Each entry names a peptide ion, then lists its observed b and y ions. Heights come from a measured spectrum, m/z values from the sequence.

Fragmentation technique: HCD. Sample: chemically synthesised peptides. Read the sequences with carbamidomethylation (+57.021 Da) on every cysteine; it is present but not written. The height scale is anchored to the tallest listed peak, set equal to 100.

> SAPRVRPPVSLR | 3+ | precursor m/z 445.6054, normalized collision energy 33
159.076 20 b2
175.119 26 y1
286.182 6 y5^2
334.204 29 b6^2
334.708 31 y6^2
375.235 17 y3
412.230 2 b4
412.759 3 y7^2
431.256 2 b8^2
462.293 9 y8^2
474.303 8 y4
480.791 6 b9^2
524.307 28 b10^2
571.356 26 y5
580.849 100 b11^2
588.870 8 y10^2
667.400 5 b6
668.409 35 y6

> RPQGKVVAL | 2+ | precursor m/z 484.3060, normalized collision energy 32
132.102 30 y1
203.139 62 y2
254.161 15 b2
284.172 5 b5^2
302.207 6 y3
333.706 59 b6^2
382.220 9 b3
383.240 63 b7^2
418.759 35 b8^2
439.241 8 b4
567.336 64 b5
666.405 100 b6
765.473 66 b7
811.504 2 y8
836.510 11 b8

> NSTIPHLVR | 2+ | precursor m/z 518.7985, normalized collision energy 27
175.119 3 y1
202.082 14 b2
274.187 2 y2
303.130 11 b3
311.195 14 y5^2
367.737 3 y6^2
387.271 2 y3
416.214 3 b4
418.261 3 y7^2
461.777 6 y8^2
524.330 3 y4
621.383 100 y5
734.467 10 y6
835.515 13 y7
922.547 1 y8